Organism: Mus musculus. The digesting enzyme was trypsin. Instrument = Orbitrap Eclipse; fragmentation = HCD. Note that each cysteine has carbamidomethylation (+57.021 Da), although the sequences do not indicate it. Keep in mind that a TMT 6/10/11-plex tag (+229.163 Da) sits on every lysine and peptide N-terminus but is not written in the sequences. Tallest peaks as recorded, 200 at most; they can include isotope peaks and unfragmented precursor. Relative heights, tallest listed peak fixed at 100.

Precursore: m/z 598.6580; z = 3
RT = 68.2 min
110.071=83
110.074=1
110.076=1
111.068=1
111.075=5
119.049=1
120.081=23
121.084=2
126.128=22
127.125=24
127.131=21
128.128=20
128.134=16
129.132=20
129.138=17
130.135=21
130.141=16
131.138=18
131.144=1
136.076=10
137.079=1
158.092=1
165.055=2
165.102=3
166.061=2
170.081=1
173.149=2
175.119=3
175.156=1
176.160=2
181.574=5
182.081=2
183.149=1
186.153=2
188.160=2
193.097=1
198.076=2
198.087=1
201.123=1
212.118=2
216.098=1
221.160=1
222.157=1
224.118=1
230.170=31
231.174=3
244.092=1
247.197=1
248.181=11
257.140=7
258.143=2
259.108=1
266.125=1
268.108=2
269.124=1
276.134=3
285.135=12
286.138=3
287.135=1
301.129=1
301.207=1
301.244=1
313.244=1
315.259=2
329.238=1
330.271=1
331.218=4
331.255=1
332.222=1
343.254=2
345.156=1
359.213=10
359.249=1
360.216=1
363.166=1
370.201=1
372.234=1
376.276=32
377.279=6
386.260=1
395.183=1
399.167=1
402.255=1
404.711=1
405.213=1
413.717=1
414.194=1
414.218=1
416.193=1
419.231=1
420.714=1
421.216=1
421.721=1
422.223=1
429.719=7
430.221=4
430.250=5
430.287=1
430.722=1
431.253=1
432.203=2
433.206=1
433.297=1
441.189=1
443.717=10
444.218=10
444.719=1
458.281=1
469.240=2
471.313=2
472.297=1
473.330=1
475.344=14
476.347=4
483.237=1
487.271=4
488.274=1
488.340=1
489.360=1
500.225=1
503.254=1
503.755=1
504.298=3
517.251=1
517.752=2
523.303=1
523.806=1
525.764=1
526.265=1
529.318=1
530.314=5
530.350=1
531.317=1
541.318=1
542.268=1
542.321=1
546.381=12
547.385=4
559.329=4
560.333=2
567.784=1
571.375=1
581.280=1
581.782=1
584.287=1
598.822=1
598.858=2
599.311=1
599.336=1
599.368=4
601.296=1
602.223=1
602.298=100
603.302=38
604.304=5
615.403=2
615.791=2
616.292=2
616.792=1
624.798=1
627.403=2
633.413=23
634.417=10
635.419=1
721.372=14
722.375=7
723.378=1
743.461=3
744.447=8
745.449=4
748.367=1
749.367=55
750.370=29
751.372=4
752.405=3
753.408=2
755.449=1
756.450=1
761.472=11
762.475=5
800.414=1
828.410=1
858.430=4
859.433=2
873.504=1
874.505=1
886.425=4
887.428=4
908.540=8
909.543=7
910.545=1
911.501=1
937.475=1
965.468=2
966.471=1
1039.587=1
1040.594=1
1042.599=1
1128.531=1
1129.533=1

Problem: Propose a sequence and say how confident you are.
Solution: EAGDFHFQSAVK
Match probability: 0.99

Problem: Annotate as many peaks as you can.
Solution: y1 (376.276), y2 (475.344), y3 (546.381), y4 (633.413), y5 (761.472), y6 (908.540), y7^2+ (523.303), b1 (359.213), b2 (430.250), b3 (487.271), b4 (602.298), b5 (749.367), b6 (886.425), b6^2+ (443.717), b7^2+ (517.251), b8^2+ (581.280), b9^2+ (624.798), y1-NH3 (359.249), y4-H2O (615.403), y5-H2O (743.461), y5-NH3 (744.447), y5-H2O^2+ (372.234), b4-H2O (584.287), b9-H2O^2+ (615.791), a1 (331.218), a2 (402.255), a5 (721.372), a6 (858.430), QS-H2O internal (198.087), QS internal (216.098), AGD internal (244.092), FH-CO internal (257.140), SAV internal (258.143), QSA-H2O internal (269.124), FQ internal (276.134), FH internal (285.135), QSA internal (287.135), FQS-H2O internal (345.156), FQS internal (363.166), FHF internal (432.203), HFQS internal (500.225), imm H (110.071), imm F (120.081), tag ion (230.170), reporter ion (126.128), reporter ion (127.125), reporter ion (127.131), reporter ion (128.128), reporter ion (128.134), reporter ion (129.132), reporter ion (129.138), reporter ion (130.135), reporter ion (130.141), reporter ion (131.138), reporter ion (131.144), imm F isotope (121.084), tag ion isotope (231.174), FH internal isotope (286.138), a1 isotope (332.222), b1 isotope (360.216), y1 isotope (377.279), b2 isotope (431.253), FHF internal isotope (433.206), b6^2+ isotope (444.218), b6^2+ 2nd isotope (444.719), y2 isotope (476.347), b3 isotope (488.274), y7^2+ isotope (523.806), y3 isotope (547.385), b8^2+ isotope (581.782), b4 isotope (603.302), b4 2nd isotope (604.304), b9-H2O^2+ isotope (616.292), b9-H2O^2+ 2nd isotope (616.792), y4 isotope (634.417), y4 2nd isotope (635.419), a5 isotope (722.375), a5 2nd isotope (723.378), y5-NH3 isotope (745.449), b5 isotope (750.370), b5 2nd isotope (751.372), y5 isotope (762.475), a6 isotope (859.433), b6 isotope (887.428), y6 isotope (909.543), y6 2nd isotope (910.545)